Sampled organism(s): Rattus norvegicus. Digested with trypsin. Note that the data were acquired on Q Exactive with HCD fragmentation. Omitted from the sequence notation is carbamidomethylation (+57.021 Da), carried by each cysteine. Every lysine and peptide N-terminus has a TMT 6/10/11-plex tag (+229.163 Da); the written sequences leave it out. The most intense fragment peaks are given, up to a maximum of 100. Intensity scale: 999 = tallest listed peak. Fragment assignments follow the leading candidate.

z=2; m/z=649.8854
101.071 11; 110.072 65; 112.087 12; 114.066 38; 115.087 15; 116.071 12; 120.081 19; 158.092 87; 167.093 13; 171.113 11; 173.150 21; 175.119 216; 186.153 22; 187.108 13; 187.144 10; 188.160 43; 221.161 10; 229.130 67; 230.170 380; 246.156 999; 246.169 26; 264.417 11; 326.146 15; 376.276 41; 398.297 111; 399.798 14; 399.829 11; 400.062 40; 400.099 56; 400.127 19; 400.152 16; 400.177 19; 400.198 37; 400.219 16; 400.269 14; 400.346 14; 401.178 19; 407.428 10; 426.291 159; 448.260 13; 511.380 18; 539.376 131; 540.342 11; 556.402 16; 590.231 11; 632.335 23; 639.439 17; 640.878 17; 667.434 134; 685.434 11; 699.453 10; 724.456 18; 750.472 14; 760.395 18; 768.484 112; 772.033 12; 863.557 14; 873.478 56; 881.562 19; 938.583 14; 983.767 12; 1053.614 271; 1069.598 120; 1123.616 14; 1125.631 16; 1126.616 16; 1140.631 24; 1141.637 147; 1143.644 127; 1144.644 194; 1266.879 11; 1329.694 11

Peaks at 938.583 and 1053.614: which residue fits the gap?
Measured gap 115.031 versus residue mass 115.027: a match to aspartate (D).

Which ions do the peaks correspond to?
175.119 = y1; 246.156 = y2; 632.335 = y6; 760.395 = y7; 873.478 = y8; 426.291 = b2; 539.376 = b3; 667.434 = b4; 768.484 = b5; 881.562 = b6; 938.583 = b7; 1053.614 = b8; 158.092 = y1-NH3; 229.130 = y2-NH3; 401.178 = y4-NH3; 750.472 = b5-H2O; 863.557 = b6-H2O; 398.297 = a2; 511.380 = a3; 639.439 = a4; 640.878 = parent-H2O++; 171.113 = internal IG; 400.219 = internal QTIG; 101.071 = immonium Q; 112.087 = immonium R-NH3; 230.170 = cleaved tag

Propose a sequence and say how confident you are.
#1 PVLQTIGDAR: 0.99

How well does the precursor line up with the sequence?
Error in ppm: +0.4 (calculated m/z 649.8851).